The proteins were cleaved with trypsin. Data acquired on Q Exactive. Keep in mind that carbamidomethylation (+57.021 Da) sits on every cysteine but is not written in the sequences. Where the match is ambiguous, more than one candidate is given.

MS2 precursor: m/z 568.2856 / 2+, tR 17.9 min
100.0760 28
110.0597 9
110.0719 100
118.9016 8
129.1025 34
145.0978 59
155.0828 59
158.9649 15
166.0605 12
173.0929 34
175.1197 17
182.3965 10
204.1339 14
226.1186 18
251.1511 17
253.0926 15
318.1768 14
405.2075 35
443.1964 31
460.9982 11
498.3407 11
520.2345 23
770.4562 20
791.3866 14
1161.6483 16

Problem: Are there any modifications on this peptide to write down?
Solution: Negative.

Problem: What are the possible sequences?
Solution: ATATGTIDSNGK - very strong, 99%

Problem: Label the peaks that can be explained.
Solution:
b2-H2O 155.0828
a2 145.0978
y4 405.2075
b2 173.0929
y1-H2O 129.1025
y5 520.2345
b3-H2O 226.1186
y8 791.3866
y3 318.1768
y2 204.1339

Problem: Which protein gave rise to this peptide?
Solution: Lipoprotein (TPHV1_130027, A0A0B7GQY9, Treponema phagedenis), residues 73 to 84.

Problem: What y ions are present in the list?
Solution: y2, y3, y4, y5 and y8.

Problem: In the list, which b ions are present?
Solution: b2.